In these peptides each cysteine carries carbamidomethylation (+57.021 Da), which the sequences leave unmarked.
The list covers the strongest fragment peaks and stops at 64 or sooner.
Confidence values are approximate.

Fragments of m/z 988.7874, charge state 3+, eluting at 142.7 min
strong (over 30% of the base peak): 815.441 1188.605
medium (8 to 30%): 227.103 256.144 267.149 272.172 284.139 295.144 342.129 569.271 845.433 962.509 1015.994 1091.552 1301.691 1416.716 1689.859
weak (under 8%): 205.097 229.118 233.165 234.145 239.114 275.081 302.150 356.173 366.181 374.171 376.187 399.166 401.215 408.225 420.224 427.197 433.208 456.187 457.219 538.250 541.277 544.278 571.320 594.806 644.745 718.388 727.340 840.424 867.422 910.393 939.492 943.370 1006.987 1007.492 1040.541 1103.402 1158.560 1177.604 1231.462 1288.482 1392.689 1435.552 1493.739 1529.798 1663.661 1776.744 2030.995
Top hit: AFHTPDCNCQGFIDLPEFPFGLEPR (prob. 0.99)
Elemental formula: C134H190N34O39S2 | Theoretical neutral mass: 2963.3371 Da | Error: +1.1 ppm | Matched intensity: 63% | Bonds covered: 17 of 24 | Neutral mass: 2963.340 Da | Specificity: one end was not made by the enzyme | Residues the ladder does not order: A1-H3, P5-N8, G21-L22, P24-R25
Marked peaks:
internal GF	205.097
internal PE	227.103
internal ID	229.118
internal HT	239.114
y2	272.172
internal CN	275.081
internal PFG	302.150
b3	356.173
internal PEF	374.171
internal FID	376.187
y3	401.215
y7++	408.225
internal GFID	433.208
b4	457.219
internal PFGLE	544.278
y5	571.320
y10++	594.806
b11++	644.745
y6	718.388
y7	815.441
b8	943.370
y8	962.509
y9	1091.552
b9	1103.402
y10	1188.605
b10	1231.462
b11	1288.482
y11	1301.691
y12	1416.716
b12	1435.552
y13	1529.798
b14	1663.661
b15	1776.744

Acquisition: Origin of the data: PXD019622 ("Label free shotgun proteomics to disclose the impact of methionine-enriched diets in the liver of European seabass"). The sample material stems from Dicentrarchus labrax. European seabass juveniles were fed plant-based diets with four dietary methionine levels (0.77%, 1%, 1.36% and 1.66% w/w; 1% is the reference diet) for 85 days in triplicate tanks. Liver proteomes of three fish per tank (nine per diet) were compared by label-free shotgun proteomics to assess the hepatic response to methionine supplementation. Digestion enzyme: trypsin. The experiment used Q Exactive as its mass spectrometer.